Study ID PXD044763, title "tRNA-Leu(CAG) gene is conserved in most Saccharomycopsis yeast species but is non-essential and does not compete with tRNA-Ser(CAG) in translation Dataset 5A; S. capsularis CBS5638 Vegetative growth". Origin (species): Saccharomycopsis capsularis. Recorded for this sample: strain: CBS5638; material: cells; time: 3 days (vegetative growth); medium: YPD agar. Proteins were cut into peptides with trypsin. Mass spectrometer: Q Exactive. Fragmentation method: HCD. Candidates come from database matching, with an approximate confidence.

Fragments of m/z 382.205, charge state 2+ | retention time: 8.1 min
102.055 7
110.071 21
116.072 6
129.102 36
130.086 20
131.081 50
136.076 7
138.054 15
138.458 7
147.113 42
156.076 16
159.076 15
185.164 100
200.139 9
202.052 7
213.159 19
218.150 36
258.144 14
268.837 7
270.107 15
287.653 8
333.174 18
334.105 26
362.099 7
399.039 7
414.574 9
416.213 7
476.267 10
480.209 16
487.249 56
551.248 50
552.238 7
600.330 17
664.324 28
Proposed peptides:
1. VLAM(ox)DAK, confident, 99%
Monoisotopic mass: 762.3946 Da
Matched intensity: 67%
Protein match: Succinate--CoA ligase [ADP-forming] subunit beta, mitochondrial (DASC09_016000, A0AAV5QIG4)
Protein positions: 240-246
Neutral mass: 762.395 Da
Fragment ions:
102.055 7 ?
110.071 21 ?
116.072 6 ?
129.102 36 y1-H2O
130.086 20 y1-NH3
131.081 50 ?
136.076 7 ?
138.054 15 ?
138.458 7 ?
147.113 42 y1
156.076 16 ?
159.076 15 ?
185.164 100 a2
200.139 9 y2-H2O
202.052 7 ?
213.159 19 b2
218.150 36 y2
258.144 14 ?
268.837 7 ?
270.107 15 ?
287.653 8 ?
333.174 18 y3
334.105 26 AM(ox)D internal
362.099 7 ?
399.039 7 ?
414.574 9 ?
416.213 7 y4-CH4SO
476.267 10 ?
480.209 16 y4
487.249 56 y5-CH4SO
551.248 50 y5
552.238 7 ?
600.330 17 y6-CH4SO
664.324 28 y6